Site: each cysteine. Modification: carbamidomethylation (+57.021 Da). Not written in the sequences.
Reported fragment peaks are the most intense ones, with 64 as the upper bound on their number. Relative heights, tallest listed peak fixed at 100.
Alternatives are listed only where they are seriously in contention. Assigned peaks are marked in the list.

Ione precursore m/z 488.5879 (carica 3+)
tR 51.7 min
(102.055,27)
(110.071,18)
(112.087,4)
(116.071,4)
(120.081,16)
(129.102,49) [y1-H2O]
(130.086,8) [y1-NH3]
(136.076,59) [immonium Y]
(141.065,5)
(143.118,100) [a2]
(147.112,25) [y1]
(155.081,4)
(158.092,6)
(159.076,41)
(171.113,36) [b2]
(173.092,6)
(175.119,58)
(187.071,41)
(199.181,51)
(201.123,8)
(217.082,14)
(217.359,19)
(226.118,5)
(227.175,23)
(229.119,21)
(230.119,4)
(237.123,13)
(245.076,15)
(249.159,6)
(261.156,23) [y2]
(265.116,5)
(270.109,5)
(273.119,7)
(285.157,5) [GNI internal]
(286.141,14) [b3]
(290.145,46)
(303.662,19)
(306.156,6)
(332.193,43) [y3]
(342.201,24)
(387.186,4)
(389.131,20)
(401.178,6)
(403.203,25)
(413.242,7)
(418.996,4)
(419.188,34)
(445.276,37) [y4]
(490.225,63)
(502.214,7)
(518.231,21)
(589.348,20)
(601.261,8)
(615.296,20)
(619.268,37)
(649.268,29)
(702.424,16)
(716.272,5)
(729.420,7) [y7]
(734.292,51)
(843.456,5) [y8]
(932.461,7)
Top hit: GLDATYNGNIIANK
Reliability: 0.99
Modifications: none | Elemental formula: C63H102N18O22 | Theoretical neutral mass: 1462.7416 Da | Mass error: +0.2 ppm | Share of listed intensity explained: 31% | Backbone bonds with an ion: 8 of 13 | Order not fixed by the main ion series: G1-L2, A4-Y6, G8-I10
Likely co-fragmented peptide: IIDASDIDEAEDR, charge 3, m/z 487.90; its peaks: y1 175.12, b2 227.18, y2 290.15, b3 342.20, b4 413.24, y3 419.19, y4 490.23, b6 615.30, y5 619.27, y6 734.29

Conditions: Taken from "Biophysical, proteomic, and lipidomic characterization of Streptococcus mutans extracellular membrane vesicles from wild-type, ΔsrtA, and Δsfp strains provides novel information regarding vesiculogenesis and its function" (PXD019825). The origin of the sample is Streptococcus mutans serotype C. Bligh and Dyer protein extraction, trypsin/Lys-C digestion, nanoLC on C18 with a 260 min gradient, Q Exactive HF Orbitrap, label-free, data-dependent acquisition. Sample conditions: material: cytoplasmic membrane; medium: Terleckyj defined medium; genotype: wild type. The protease here was trypsin. Measured on Q Exactive HF.